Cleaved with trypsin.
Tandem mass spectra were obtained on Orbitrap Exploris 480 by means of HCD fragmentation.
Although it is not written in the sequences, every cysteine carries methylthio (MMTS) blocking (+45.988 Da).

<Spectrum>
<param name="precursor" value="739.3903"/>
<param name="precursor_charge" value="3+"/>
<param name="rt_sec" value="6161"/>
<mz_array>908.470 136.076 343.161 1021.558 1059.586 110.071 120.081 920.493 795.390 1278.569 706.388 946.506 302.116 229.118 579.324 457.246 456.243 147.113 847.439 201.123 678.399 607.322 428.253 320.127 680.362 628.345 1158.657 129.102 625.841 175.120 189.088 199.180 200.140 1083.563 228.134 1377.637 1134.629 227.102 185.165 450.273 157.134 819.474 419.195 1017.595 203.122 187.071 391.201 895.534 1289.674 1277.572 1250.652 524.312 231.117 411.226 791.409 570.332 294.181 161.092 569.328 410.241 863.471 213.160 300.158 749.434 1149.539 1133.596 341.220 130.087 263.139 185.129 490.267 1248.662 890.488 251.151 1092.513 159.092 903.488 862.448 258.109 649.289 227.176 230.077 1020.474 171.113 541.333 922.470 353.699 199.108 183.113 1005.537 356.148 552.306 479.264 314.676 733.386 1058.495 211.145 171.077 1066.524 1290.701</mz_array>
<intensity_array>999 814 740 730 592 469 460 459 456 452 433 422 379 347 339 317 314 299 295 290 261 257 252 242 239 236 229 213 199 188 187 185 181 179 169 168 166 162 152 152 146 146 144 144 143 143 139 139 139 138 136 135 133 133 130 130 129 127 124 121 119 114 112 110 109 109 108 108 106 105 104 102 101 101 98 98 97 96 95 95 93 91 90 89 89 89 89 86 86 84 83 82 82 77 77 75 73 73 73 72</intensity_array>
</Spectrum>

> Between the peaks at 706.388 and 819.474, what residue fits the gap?
They sit 113.086 apart, and that matches leucine or isoleucine (L/I) (residue mass 113.084).

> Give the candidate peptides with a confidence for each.
#1 HLEVQVLADQYGNAVSLFGR [99%]

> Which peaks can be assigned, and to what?
- imm Y, 136.08
- imm H, 110.07
- imm F, 120.08
- y9, 920.49
- b6, 706.39
- y5, 579.32
- int. EVQV, 456.24
- y6, 678.40
- b5, 607.32
- y1, 175.12
- y10, 1083.56
- b7, 819.47
- b7^2, 410.24
- y8, 863.47
- int. LAD, 300.16
- y7, 749.43
- b10, 1133.60
- int. QVL, 341.22
- b2, 251.15
- b6^2, 353.70
- b9, 1005.54
- b4, 479.26
- precursor-H2O^3, 733.39
- y10-NH3, 1066.52

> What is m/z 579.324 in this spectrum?
The signal at m/z 579.324 is annotated y5: the last 5 residues (SLFGR), charge 1+.